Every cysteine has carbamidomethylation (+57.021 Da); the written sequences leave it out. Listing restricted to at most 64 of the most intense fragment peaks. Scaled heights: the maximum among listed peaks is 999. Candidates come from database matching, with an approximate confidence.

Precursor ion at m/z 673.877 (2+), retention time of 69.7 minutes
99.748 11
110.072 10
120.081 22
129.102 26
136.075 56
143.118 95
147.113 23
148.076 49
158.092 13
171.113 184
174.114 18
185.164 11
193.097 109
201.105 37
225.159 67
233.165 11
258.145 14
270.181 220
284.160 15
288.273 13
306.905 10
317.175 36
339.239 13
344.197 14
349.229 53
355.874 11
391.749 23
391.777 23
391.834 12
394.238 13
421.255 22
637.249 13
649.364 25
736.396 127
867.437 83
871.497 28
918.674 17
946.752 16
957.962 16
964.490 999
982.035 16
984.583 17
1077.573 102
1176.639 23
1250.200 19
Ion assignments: 421.255 -> y3 +FVR, 649.364 -> y5 +VE, 736.396 -> y6 +S, 867.437 -> y7 +M, 964.490 -> y8 +P, 1077.573 -> y9 +L, 1176.639 -> y10 +V, 171.113 -> b2 +GI, 270.181 -> b3 +V, 158.092 -> y1-NH3, 143.118 -> a2, 120.081 -> imm(F)
Putative IDs:
1. GIVLPMSVEFVR, probability 0.99
Mods: none | Chemical formula: C62H103N15O16S | Explained intensity: 70%

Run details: Organism: Schistosoma mansoni. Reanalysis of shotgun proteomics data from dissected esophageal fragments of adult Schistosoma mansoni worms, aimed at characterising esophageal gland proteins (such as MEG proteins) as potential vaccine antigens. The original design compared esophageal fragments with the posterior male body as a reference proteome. Peptides were generated by digestion with trypsin. Run on Q Exactive HF.